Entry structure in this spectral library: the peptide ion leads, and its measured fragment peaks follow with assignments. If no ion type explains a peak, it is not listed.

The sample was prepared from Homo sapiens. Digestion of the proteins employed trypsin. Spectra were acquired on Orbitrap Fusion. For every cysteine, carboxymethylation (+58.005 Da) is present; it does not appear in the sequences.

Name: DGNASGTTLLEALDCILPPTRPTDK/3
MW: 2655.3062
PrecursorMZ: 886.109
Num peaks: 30
173.055 8 b2
269.088 10 b3-H2O
287.099 40 b3
330.142 5 a4
358.137 14 b4
428.142 5 b5-NH3
442.237 5 y4-H2O
456.253 22 y8 2+
460.244 5 y4
755.395 4 y13-NH3 2+
814.455 8 y7
863.951 5 y15 2+
864.455 6 y15 2+ 13C
894.484 5 y8-NH3
911.500 100 y8
920.486 8 y16 2+
920.991 11 y16 2+ 13C
977.025 6 y17 2+
1024.590 13 y9
1027.552 7 y18 2+
1028.056 12 y18 2+ 13C
1078.071 4 y19 2+
1097.593 5 y20-H2O 2+
1106.584 14 y20 2+
1137.667 4 y10
1141.603 7 y21-NH3 2+
1150.103 20 y21 2+
1150.607 34 y21 2+ 13C
1185.620 7 y22 2+
1298.690 5 y11
Confidence: near certain